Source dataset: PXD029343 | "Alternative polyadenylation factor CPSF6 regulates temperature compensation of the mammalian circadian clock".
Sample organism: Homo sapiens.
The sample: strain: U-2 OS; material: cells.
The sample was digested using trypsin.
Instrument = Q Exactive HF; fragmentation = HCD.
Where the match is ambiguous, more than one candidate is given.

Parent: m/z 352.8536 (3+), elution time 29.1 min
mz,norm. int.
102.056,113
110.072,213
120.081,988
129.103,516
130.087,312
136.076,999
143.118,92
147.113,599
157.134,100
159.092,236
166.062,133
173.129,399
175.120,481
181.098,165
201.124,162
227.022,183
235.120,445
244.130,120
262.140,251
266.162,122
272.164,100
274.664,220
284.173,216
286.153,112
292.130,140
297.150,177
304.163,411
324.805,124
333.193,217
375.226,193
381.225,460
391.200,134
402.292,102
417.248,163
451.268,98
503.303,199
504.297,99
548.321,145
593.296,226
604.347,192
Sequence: KDQYFLDK
P(correct): 0.95
Chemical formula: C49H73N11O15 | Theoretical neutral mass: 1055.5288 Da | Error: +9.6 ppm | Explained intensity: 38% | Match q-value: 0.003 | Protein: Structural maintenance of chromosomes protein 3 (SMC3, Q9UQE7) | Organism: Homo sapiens | Precursor neutral mass: 1055.539 Da | Residues the ladder does not order: K1-D2, Q3-F5
Peak identities:
Imm-F	120.081
y1-H2O	129.103
y1-NH3	130.087
Imm-Y	136.076
y1	147.113
b2	244.130
y2	262.140
y3	375.226